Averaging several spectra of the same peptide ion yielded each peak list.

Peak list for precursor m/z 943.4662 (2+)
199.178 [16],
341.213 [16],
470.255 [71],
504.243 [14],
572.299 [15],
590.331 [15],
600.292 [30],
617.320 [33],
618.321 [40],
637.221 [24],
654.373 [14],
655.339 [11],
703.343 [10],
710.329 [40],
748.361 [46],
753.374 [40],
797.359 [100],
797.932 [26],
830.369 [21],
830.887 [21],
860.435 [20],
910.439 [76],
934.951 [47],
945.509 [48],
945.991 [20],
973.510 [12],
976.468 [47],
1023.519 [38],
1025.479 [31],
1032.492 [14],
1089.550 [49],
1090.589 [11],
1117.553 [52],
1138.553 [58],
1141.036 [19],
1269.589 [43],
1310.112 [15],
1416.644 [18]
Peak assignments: 710.329: y6, 797.359: y7, 910.439: y8, 1023.519: y9, 1138.553: y10, 1269.589: y11, 1416.644: y12, 830.369: y14^2, 341.213: b3, 470.255: b4, 617.320: b5, 748.361: b6, 976.468: b8, 1089.550: b9, 600.292: b5-17, 199.178: a2, 934.951: precursor-17^2, 504.243: int. LNEF
Sequence: LLNEFMDLLSEYEAAK (almost certain)
Modifications: none
Molecular formula: C85H132N18O28S
Monoisotopic mass: 1884.9179 Da

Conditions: Derived from Zea mays. Note that fragmentation was by CID.